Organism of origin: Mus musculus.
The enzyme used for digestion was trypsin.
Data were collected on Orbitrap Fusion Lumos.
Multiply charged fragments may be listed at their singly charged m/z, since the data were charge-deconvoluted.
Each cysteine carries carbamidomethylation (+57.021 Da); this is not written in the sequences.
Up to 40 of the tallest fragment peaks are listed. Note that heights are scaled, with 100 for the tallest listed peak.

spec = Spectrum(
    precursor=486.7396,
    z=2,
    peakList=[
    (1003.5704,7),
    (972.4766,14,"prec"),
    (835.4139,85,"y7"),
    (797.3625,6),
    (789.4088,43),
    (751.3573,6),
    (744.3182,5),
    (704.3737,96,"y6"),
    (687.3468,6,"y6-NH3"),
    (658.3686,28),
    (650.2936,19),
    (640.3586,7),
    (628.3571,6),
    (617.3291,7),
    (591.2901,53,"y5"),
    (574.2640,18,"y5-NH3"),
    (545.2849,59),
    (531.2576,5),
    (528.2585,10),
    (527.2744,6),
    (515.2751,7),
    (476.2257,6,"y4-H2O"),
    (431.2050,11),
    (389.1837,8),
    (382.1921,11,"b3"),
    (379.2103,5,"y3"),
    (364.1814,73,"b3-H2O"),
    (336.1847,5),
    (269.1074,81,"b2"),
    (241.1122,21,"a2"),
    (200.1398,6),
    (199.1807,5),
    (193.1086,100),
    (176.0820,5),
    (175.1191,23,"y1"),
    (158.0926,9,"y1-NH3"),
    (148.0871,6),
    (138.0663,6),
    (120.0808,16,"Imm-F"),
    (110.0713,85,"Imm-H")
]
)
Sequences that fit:
  HMLPS(+27.99)GFR, 90%
Molecular formula: C43H65N13O11S
Monoisotopic mass: 971.4647 Da
Error: -0.1 ppm
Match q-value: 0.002
Order taken from the database: P4-S5, G6-F7